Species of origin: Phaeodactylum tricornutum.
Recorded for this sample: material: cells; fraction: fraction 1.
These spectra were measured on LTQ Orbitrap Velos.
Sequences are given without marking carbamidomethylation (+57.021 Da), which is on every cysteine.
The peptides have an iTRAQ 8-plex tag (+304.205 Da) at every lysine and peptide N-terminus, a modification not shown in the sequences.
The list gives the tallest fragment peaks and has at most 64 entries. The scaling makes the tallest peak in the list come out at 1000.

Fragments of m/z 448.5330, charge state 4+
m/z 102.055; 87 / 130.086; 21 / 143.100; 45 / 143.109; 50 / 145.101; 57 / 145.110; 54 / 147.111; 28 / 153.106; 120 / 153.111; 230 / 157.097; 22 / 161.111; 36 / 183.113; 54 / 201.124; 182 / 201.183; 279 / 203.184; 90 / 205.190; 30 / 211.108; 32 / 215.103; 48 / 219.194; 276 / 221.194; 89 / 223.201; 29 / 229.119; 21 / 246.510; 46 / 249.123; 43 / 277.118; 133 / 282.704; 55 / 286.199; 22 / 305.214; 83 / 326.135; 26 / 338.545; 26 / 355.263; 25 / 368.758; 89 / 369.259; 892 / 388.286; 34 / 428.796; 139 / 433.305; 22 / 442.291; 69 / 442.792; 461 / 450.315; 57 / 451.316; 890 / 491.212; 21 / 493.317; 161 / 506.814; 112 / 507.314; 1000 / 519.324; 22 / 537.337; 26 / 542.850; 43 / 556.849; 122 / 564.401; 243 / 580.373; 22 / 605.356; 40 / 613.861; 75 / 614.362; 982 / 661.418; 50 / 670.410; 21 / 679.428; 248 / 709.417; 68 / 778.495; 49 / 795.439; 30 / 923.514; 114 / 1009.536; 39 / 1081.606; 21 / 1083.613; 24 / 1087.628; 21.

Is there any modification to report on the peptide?
None.

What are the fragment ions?
y1 451.32; y2 564.40; y2++ 282.70; y3 679.43; b4++ 556.85; b5++ 614.36; y1-H2O 433.31; y3-H2O 661.42; b5-H2O++ 605.36; cleaved tag 305.21

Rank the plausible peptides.
FLDKDLK
Certainty: 0.99

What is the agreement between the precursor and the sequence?
Calc. m/z 448.5340, error -2.3 ppm.